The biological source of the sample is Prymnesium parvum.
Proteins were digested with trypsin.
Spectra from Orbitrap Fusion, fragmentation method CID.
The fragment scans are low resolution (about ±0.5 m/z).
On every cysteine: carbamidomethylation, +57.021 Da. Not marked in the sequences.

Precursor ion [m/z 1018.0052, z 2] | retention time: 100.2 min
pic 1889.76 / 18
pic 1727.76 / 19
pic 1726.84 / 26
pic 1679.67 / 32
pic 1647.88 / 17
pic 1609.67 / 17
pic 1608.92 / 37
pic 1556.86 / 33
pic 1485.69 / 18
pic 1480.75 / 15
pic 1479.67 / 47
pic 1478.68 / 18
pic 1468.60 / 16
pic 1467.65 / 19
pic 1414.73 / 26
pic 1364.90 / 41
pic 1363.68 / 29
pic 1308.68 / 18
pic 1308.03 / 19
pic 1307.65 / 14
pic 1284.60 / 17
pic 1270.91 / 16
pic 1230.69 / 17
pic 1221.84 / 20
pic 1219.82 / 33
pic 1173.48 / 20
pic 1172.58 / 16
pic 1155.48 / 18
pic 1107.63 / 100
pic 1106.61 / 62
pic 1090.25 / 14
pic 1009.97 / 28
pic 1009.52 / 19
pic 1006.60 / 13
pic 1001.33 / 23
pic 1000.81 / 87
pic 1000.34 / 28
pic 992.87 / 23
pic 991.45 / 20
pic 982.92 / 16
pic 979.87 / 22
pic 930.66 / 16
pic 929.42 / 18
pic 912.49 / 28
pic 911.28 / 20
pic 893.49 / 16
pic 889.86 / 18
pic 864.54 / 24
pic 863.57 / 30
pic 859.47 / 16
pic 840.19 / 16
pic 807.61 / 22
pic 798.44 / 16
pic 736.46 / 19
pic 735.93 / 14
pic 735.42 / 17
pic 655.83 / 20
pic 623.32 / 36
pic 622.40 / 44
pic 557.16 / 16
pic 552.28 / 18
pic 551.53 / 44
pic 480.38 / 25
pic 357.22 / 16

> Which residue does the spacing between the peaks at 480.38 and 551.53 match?
Between the peaks lies a gap of 71.15, matching alanine (A), for which the residue mass is 71.04.

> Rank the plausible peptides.
AWVAEDGSINEGALAAGLYK
ID confidence: near certain

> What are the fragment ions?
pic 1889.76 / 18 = ?
pic 1727.76 / 19 = ?
pic 1726.84 / 26 = ?
pic 1679.67 / 32 = ?
pic 1647.88 / 17 = ?
pic 1609.67 / 17 = ?
pic 1608.92 / 37 = ?
pic 1556.86 / 33 = ?
pic 1485.69 / 18 = ?
pic 1480.75 / 15 = ?
pic 1479.67 / 47 = ?
pic 1478.68 / 18 = y15
pic 1468.60 / 16 = b15-NH3 isotope
pic 1467.65 / 19 = b15-NH3
pic 1414.73 / 26 = ?
pic 1364.90 / 41 = ?
pic 1363.68 / 29 = y14
pic 1308.68 / 18 = ?
pic 1308.03 / 19 = ?
pic 1307.65 / 14 = ?
pic 1284.60 / 17 = ?
pic 1270.91 / 16 = ?
pic 1230.69 / 17 = ?
pic 1221.84 / 20 = ?
pic 1219.82 / 33 = y12
pic 1173.48 / 20 = ?
pic 1172.58 / 16 = b11
pic 1155.48 / 18 = b11-NH3
pic 1107.63 / 100 = ?
pic 1106.61 / 62 = y11
pic 1090.25 / 14 = ?
pic 1009.97 / 28 = ?
pic 1009.52 / 19 = ?
pic 1006.60 / 13 = ?
pic 1001.33 / 23 = ?
pic 1000.81 / 87 = ?
pic 1000.34 / 28 = ?
pic 992.87 / 23 = ?
pic 991.45 / 20 = ?
pic 982.92 / 16 = ?
pic 979.87 / 22 = ?
pic 930.66 / 16 = ?
pic 929.42 / 18 = b9
pic 912.49 / 28 = ?
pic 911.28 / 20 = ?
pic 893.49 / 16 = ?
pic 889.86 / 18 = y18++
pic 864.54 / 24 = ?
pic 863.57 / 30 = y9
pic 859.47 / 16 = ?
pic 840.19 / 16 = y17++
pic 807.61 / 22 = ?
pic 798.44 / 16 = b8-H2O
pic 736.46 / 19 = ?
pic 735.93 / 14 = ?
pic 735.42 / 17 = y7
pic 655.83 / 20 = ?
pic 623.32 / 36 = ?
pic 622.40 / 44 = y6
pic 557.16 / 16 = b5
pic 552.28 / 18 = ?
pic 551.53 / 44 = y5
pic 480.38 / 25 = y4
pic 357.22 / 16 = b3

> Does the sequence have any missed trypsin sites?
The peptide contains none.